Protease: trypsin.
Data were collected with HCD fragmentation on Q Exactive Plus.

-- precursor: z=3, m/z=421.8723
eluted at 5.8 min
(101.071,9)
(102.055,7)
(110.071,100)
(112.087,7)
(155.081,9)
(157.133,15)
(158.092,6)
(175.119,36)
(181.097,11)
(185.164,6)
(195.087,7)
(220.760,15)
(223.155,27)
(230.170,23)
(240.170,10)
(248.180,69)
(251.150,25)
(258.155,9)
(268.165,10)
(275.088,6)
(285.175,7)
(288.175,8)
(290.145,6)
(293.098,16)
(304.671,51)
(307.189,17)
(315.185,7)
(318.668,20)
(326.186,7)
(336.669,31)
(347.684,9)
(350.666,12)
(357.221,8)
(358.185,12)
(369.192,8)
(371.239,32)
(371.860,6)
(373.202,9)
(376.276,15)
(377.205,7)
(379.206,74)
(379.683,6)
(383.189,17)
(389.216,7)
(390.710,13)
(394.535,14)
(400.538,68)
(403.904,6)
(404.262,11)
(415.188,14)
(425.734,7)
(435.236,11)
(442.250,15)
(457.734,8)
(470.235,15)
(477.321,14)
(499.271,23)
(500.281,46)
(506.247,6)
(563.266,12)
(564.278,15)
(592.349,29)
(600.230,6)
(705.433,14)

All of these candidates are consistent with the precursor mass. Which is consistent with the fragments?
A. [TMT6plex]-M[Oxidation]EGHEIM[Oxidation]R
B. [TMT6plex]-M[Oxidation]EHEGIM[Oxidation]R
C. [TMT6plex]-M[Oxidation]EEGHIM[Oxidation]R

Answer: A
The b and y ion matches total 9 for A, 6 for B and 6 for C.

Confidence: firm
Fragment annotation: y1 (175.119), y3 (435.236), y4 (564.278), y6++ (379.683), b1 (377.205), b2 (506.247), b3 (563.266), b4++ (350.666), b5++ (415.188), y1-NH3 (158.092), y2-CH4SO (258.155), y3-CH4SO (371.239), y4-CH4SO (500.281), y6-CH4SO++ (347.684), b2-CH4SO (442.250), b3-CH4SO (499.271), p-CH4SO+++ (400.538), Imm-E (102.055), Imm-H (110.071), Imm-R-NH3 (112.087), whole tag (230.170)